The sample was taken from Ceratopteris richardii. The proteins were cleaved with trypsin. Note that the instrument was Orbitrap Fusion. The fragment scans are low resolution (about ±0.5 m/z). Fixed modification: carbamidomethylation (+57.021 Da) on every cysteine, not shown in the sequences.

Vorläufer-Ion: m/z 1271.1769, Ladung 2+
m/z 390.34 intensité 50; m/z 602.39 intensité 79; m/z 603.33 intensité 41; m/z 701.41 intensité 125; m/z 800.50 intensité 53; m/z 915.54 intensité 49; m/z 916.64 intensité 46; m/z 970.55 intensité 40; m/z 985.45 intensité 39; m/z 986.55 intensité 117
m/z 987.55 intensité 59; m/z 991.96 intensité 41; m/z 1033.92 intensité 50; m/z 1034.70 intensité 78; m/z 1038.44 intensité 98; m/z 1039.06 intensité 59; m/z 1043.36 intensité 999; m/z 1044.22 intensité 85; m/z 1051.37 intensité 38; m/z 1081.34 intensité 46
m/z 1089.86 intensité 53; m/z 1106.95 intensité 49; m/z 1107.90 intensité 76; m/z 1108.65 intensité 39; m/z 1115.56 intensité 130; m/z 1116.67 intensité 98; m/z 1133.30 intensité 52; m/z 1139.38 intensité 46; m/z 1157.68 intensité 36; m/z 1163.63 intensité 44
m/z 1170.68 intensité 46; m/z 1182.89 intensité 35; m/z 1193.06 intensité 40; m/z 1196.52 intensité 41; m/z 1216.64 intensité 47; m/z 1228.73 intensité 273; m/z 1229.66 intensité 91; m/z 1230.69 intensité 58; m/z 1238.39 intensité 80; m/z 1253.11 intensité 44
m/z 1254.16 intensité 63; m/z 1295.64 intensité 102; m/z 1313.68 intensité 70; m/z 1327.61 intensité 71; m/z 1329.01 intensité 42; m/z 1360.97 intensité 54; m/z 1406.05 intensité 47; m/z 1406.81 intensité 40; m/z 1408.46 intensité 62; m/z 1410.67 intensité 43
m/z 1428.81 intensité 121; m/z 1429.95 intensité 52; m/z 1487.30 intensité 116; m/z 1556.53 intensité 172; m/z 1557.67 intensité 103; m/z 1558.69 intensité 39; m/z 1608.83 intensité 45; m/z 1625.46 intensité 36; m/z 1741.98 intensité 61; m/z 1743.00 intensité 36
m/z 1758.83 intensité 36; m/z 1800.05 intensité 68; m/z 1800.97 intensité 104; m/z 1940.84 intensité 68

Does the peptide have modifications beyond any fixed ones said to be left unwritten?
No, there is none to report.

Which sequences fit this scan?
LTLEPSTGGEQTVLEADVVLVSAGR (99%)

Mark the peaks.
y4 = 390.34, y6 = 602.39, y6+i = 603.33, y7 = 701.41, y8 = 800.50, y9 = 915.54, b10 = 985.45, y10 = 986.55, y10+i = 987.55, y21(2+) = 1043.36, y11 = 1115.56, y11+i = 1116.67, b12-H2O = 1196.52, y12 = 1228.73, y12+i = 1229.66, b13-H2O = 1295.64, b13 = 1313.68, y13 = 1327.61, y14 = 1428.81, y14+i = 1429.95, b16-H2O = 1608.83, b17 = 1741.98, y18 = 1800.05